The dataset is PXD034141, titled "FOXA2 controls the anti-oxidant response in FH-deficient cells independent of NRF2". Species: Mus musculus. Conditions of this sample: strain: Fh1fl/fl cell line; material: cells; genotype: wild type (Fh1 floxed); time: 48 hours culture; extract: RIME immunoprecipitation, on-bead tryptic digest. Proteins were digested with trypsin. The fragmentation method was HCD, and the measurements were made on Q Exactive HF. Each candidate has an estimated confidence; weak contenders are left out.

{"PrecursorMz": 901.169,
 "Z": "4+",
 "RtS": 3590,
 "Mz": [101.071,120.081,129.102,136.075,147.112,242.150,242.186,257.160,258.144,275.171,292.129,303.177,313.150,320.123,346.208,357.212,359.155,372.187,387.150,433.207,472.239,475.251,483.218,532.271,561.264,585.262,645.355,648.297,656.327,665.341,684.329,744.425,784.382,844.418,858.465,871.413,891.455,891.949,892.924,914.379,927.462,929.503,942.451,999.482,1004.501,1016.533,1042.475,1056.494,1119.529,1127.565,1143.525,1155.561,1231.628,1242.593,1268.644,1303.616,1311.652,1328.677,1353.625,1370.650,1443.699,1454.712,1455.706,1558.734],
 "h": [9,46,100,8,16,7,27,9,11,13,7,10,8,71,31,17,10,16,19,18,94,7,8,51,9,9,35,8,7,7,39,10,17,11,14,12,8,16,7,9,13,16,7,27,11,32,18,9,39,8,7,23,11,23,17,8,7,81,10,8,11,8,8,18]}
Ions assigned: no assignments
Potential peptides: none found